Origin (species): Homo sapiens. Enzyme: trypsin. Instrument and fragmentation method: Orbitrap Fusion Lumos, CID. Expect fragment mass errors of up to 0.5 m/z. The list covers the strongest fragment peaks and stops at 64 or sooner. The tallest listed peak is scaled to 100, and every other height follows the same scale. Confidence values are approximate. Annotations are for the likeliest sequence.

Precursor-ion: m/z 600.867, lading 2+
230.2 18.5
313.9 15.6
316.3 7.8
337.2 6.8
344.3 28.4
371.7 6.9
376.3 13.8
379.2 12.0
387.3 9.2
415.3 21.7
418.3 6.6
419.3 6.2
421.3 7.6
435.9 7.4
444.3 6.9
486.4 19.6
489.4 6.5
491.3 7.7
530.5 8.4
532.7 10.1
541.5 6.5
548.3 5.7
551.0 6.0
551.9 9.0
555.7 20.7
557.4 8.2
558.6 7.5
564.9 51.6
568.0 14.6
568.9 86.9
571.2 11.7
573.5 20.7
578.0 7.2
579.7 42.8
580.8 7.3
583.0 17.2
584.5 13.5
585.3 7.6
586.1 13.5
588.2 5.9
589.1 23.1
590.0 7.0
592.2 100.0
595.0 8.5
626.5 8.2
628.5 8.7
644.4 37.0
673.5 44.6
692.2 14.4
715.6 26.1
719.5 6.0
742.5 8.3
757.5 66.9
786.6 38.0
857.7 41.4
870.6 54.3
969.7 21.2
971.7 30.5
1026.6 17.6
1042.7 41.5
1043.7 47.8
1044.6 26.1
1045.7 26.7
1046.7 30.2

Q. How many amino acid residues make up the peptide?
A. Peptide length = 10 residues.

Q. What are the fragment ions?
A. 444.3 is y4, 557.4 is y5 +L, 628.5 is y6 +A, 715.6 is y7 +S, 786.6 is y8 +A, 857.7 is y9 +A, 344.3 is b1 +[+229.1629]-N, 415.3 is b2 +A, 486.4 is b3 +A, 573.5 is b4 +S, 644.4 is b5 +A, 757.5 is b6 +L, 870.6 is b7 +L, 969.7 is b8 +V, 1026.6 is b9 +G, 626.5 is b5-H2O, 316.3 is a1, 387.3 is a2, 592.2 is precursor-H2O++

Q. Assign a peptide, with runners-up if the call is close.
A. [+229.1629]-NAASALLVGR
Confidence in the match: 0.99

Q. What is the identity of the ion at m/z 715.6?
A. m/z 715.6 = y7; the last 7 residues (SALLVGR), charge 1+.

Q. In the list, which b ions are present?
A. b1, b2, b3, b4, b5, b6, b7, b8 and b9.

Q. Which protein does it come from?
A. GATOR2 complex protein WDR59 (WDR59, Q6PJI9), residues 680 to 689.

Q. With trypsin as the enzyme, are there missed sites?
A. None.